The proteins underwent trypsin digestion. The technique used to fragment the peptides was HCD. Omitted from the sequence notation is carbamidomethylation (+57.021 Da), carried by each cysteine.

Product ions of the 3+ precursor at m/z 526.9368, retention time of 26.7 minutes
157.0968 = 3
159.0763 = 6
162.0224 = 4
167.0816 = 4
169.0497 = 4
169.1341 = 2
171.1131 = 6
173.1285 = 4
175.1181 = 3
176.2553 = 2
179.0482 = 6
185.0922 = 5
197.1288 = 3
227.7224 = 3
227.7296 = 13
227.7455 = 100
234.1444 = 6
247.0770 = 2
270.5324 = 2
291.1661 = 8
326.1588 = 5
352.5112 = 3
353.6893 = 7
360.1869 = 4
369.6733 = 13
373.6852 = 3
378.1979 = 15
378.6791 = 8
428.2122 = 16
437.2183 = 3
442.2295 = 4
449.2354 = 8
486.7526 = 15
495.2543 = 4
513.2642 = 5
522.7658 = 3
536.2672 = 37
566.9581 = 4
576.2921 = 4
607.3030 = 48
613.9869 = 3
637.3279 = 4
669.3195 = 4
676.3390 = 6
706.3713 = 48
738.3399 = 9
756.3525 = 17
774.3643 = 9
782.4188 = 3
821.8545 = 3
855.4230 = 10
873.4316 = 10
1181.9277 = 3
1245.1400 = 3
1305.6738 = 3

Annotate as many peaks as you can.
234.1444: y(2) +SK | 291.1661: y(3) +G | 378.1979: y(4) +S | 449.2354: y(5) +A | 536.2672: y(6) +S | 607.3030: y(7) +A | 706.3713: y(8) +V | 353.6893: y(8)++ | 185.0922: b(2) +PS | 442.2295: b(5) +IGS | 513.2642: b(6) +A | 774.3643: b(9) +SSS | 873.4316: b(10) +V | 360.1869: y(4)-H2O | 167.0816: b(2)-H2O | 495.2543: b(6)-H2O | 669.3195: b(8)-H2O | 756.3525: b(9)-H2O | 855.4230: b(10)-H2O | 157.0968: a(2) | 159.0763: internal SA | 171.1131: internal IG

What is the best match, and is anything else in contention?
1) PSIGSASSSVVASASGSK 0.99

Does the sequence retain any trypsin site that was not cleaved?
No.

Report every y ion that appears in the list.
y2, y3, y4, y5, y6, y7 and y8.

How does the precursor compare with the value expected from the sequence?
The theoretical value, m/z 526.9372, yields a relative error of -0.7 ppm.

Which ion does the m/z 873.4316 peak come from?
Peak m/z 873.4316 -> b(10): the first 10 residues (PSIGSASSSV), charge 1+.